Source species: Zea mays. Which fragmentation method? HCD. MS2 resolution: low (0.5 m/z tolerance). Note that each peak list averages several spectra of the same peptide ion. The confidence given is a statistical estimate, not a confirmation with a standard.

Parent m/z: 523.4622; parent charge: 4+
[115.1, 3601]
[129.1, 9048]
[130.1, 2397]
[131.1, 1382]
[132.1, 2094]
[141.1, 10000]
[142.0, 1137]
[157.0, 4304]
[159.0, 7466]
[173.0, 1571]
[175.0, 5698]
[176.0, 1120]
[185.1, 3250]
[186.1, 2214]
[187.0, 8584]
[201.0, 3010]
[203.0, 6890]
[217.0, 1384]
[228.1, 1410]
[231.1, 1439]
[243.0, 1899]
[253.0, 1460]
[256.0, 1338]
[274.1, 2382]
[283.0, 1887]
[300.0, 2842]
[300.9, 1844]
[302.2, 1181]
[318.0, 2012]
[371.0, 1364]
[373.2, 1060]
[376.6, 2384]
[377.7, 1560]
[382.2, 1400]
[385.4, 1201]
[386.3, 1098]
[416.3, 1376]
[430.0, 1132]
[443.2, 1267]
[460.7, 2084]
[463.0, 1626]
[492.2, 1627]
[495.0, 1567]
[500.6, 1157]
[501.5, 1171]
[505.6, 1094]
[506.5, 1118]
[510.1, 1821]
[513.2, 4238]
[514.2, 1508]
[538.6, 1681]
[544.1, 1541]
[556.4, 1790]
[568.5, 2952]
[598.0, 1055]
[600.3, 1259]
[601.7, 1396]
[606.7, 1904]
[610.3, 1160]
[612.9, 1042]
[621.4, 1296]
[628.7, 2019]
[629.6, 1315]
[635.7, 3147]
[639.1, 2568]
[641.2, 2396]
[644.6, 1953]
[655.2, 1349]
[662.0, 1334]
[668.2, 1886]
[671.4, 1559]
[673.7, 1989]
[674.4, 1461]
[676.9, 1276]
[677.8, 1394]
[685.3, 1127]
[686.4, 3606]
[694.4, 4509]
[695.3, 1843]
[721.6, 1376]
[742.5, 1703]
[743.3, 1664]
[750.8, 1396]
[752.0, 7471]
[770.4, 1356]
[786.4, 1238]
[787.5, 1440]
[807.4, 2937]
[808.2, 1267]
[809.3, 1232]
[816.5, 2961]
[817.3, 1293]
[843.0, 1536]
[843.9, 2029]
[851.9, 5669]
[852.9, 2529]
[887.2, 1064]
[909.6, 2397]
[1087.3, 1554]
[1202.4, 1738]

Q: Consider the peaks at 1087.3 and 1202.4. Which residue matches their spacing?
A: Between the peaks lies a gap of 115.1, matching aspartate (D), for which the residue mass is 115.0.

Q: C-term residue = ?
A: Leucine or isoleucine, L/I.

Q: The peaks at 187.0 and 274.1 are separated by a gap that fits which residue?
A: gap=87.1; residue=serine (S); residue mass=87.0

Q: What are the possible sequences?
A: ADSDAEDGKDSDDEKHDEL
Est. probability: 99%
Lower-ranked matches: none close

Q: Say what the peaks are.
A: y_1 = 132.1, y_4 = 513.2, y_5 = 641.2, y_6 = 770.4, y_9 = 1087.3, y_9²⁺ = 544.1, y_10 = 1202.4, y_10²⁺ = 601.7, y_12²⁺ = 694.4, y_13²⁺ = 752.0, y_14²⁺ = 816.5, y_15²⁺ = 851.9, y_16²⁺ = 909.6, y_17³⁺ = 635.7, b_2 = 187.0, b_3 = 274.1, b_3-H2O = 256.0, a_2 = 159.0, y_4+i = 514.2

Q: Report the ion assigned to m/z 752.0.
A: m/z 752.0 is identified as y_13²⁺, representing the last 13 residues (DGKDSDDEKHDEL), charge 2+.

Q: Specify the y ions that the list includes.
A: y1, y4, y5, y6, y9, y10, y12, y13, y14, y15, y16 and y17.

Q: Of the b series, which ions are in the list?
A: b2 and b3.